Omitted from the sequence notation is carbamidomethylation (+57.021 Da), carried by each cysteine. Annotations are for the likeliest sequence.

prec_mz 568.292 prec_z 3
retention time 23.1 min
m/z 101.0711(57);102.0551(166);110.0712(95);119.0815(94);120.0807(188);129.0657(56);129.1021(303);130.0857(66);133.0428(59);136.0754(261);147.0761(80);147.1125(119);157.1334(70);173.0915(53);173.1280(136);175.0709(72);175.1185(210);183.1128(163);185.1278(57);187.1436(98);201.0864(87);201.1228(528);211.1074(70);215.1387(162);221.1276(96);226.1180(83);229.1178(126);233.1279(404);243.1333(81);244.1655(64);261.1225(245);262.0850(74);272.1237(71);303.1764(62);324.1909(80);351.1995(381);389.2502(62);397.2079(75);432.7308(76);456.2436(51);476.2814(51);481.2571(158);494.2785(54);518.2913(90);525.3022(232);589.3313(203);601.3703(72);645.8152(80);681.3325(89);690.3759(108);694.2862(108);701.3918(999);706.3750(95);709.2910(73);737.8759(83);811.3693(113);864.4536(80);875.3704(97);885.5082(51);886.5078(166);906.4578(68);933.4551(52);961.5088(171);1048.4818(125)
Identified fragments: 175.1185 y1 +R | 389.2502 y3 +TI | 518.2913 y4 +E | 589.3313 y5 +A | 690.3759 y6 +T | 933.4551 y8 +NE | 1048.4818 y9 +D | 645.8152 y11^2 +NK | 681.3325 y12^2 +A | 737.8759 y13^2 +L | 229.1178 b2 +EV | 211.1074 b2-H2O | 324.1909 b3-H2O | 102.0551 a1 | 201.1228 a2
Interpretation: EVLANKDNETAETIR (prob. 0.99)
Chemical formula: C70H119N21O28
Cleavages seen: 10 of 14
Neutral mass: 1701.854 Da
Residues whose order the peaks leave open: E1-V2, N5-K6, N8-E9, T13-I14

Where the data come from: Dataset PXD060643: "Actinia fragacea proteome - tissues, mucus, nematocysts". Species sampled: Actinia fragacea. Sample conditions: material: nematocysts; extract: SDT buffer protein extract, trypsin digest. Protein cleavage by trypsin. The instrument in this experiment was Q Exactive HF.